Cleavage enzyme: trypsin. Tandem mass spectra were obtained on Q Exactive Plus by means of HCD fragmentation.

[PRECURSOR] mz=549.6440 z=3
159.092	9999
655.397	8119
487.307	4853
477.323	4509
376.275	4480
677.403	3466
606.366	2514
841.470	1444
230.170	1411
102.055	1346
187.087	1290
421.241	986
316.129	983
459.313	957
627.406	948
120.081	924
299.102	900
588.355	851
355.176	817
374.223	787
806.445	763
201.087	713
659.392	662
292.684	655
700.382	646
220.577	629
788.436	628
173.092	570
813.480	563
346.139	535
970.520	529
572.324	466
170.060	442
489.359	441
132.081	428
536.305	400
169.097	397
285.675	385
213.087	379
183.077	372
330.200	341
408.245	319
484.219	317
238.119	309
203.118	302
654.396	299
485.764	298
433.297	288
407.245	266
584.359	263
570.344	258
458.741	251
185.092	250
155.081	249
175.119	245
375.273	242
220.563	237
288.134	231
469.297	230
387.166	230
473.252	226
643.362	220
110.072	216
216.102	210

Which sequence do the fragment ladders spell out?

From precursor m/z 549.6440 and charge 3+, the neutral mass comes to 1645.910 Da.

y ladder, starting at 19.018 for water plus a proton, read from the C-terminus:
y1 376.275: +357.257 = K(+229.16)
y2 477.323: +101.048 = T
y3 606.366: +129.043 = E
y4 677.403: +71.037 = A
y5 806.445: +129.042 = E
Final y -> MH+: 840.47 = a stretch of undetermined residues

b ions read from the N-terminal end; the starting point is a proton (1.007):
b2 374.223: +373.216 = a gap that could be G + S, after taking off the terminal +229.16
b3 487.307: +113.084 = L/I
b4 584.359: +97.052 = P
b5 655.397: +71.038 = A
b6 841.470: +186.073 = W
b7 970.520: +129.050 = E

These steps get as far as {373.216}LPAWEAETK[+229.1629], leaving the gaps open. Leu and Ile weigh the same, so both are written L.

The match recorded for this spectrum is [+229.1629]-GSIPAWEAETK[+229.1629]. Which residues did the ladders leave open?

Gap 373.216 -> [+229.1629]-GS (373.216)
Peptide mass: 1645.908 Da (calculated).

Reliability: near certain, 99%
Fragment assignments:
  159.092 imm(W)
  655.397 b5
  487.307 b3
  477.323 y2
  376.275 y1
  677.403 y4
  606.366 y3
  841.470 b6
  230.170 intact tag
  102.055 imm(E)
  316.129 int. WE
  459.313 a3
  627.406 a5
  588.355 y3-H2O
  355.176 int. PAW
  374.223 b2
  806.445 y5
  201.087 int. EA
  659.392 y4-H2O
  788.436 y5-H2O
  173.092 int. EA-CO
  813.480 a6
  970.520 b7
  169.097 int. PA
  183.077 int. EA-H2O
  330.200 y4-H2O^2
  484.219 int. PAWE
  584.359 b4
  288.134 int. WE-CO
  469.297 b3-H2O
  387.166 int. AWE